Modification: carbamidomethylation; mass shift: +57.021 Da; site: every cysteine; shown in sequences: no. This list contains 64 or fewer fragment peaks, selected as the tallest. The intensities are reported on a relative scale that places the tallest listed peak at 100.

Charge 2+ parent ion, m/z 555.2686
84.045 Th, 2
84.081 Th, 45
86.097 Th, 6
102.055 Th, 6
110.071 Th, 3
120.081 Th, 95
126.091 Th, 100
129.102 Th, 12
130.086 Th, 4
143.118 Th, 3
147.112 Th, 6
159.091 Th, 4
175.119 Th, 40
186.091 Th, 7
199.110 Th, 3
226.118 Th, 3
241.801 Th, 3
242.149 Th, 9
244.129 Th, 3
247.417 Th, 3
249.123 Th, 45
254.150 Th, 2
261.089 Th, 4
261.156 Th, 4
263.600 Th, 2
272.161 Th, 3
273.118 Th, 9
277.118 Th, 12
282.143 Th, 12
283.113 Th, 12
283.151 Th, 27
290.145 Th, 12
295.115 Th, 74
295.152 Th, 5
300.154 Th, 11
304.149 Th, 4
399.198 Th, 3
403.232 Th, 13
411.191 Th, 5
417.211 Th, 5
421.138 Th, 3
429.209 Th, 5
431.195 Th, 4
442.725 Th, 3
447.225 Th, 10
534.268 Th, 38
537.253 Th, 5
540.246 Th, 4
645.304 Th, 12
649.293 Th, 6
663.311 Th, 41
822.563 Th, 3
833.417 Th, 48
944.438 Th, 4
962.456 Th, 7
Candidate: FEK[+42.0106]EMIDR
How sure: 99%
Alternatives: none in contention
PTMs: acetylation on K3
Monoisotopic mass: 1108.5223 Da
Precursor error: +0.3 ppm
Cleavages seen: 7 of 7
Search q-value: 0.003
Neutral mass: 1108.523 Da
Residues the ladder does not order: none
Ions assigned: [(84.05, "imm(E-H2O)"), (86.10, "imm(L/I)"), (102.06, "imm(E)"), (120.08, "imm(F)"), (126.09, "imm(K(ac)-NH3)"), (143.12, "imm(K(ac))"), (175.12, "y1"), (249.12, "a2"), (261.09, "internal-EM"), (272.16, "internal-EK[+42.0106]-CO"), (273.12, "y2-NH3"), (277.12, "b2"), (282.14, "internal-EK[+42.0106]-H2O"), (290.15, "y2"), (300.15, "internal-EK[+42.0106]"), (403.23, "y3"), (417.21, "y6++"), (429.21, "b3-H2O"), (431.20, "internal-K[+42.0106]EM"), (447.23, "b3"), (534.27, "y4"), (645.30, "y5-H2O"), (663.31, "y5"), (833.42, "y6"), (944.44, "y7-H2O"), (962.46, "y7")]

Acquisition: The sample is from Mus musculus. Sample conditions: strain: 3T3-L1; material: differentiating adipocyte cells; extract: acetyl-lysine peptide immunoaffinity enrichment. Digestion enzyme: trypsin. For these measurements the instrument was Q Exactive HF.